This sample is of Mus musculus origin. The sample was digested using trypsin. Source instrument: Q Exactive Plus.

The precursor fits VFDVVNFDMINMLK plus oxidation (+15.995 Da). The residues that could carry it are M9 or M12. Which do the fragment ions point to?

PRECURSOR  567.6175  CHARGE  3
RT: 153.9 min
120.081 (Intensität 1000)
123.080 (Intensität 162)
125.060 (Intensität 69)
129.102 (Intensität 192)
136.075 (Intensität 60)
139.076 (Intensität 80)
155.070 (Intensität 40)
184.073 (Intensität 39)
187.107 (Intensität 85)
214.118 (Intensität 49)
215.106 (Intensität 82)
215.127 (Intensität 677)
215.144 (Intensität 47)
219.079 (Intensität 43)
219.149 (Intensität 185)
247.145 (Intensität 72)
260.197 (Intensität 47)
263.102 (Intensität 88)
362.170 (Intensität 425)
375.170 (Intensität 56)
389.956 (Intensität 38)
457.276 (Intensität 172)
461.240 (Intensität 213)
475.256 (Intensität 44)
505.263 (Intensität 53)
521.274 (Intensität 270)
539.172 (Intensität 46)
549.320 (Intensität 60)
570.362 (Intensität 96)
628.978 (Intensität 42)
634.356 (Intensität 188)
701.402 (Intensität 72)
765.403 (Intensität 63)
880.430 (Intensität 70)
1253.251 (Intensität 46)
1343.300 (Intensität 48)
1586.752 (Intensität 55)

The modification is placed on M12, which gives VFDVVNFDMINM(ox)LK. A modification at M12 accounts for y4 at 521.274 and y5 at 634.356, whereas one at M9 does not.

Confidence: secure
Fragment assignments:
* 120.08 = imm(F)
* 129.10 = y1-H2O
* 214.12 = int. VN
* 219.15 = a2
* 247.15 = b2
* 260.20 = y2
* 263.10 = int. FD
* 362.17 = b3
* 375.17 = int. INM(ox)
* 457.28 = y4-CH4SO
* 461.24 = b4
* 521.27 = y4
* 570.36 = y5-CH4SO
* 634.36 = y5
* 701.40 = y6-CH4SO
* 765.40 = y6
* 880.43 = y7